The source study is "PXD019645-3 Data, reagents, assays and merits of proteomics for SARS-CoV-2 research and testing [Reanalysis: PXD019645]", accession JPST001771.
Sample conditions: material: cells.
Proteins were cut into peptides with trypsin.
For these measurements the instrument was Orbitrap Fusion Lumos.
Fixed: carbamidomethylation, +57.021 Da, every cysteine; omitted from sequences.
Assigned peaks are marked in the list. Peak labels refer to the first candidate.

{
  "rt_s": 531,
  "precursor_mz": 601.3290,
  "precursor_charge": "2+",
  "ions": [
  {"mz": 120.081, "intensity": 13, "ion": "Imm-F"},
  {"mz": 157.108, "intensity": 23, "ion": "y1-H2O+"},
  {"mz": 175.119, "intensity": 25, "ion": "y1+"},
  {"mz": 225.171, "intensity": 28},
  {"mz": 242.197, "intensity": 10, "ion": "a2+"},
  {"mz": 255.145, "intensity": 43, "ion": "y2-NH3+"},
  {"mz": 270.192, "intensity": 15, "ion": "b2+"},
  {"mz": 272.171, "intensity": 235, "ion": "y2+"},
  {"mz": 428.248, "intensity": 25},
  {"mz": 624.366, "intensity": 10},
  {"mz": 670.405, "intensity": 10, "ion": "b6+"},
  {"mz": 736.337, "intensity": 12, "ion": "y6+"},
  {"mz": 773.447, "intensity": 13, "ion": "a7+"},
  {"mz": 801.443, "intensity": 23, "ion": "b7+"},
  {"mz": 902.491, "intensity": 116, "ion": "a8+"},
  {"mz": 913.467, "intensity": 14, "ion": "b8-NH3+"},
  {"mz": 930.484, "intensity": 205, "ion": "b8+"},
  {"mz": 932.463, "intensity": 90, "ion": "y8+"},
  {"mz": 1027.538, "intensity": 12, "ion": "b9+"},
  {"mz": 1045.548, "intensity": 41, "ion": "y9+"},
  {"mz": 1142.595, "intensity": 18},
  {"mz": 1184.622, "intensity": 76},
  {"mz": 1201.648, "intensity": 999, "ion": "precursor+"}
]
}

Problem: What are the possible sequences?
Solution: {"RLPVFGMEPR": "almost certain"}

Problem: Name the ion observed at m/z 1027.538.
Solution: The annotation at m/z 1027.538 is b9+, which stands for the first 9 residues (RLPVFGMEP), charge 1+.

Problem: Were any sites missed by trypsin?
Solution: Yes, 1: after R1.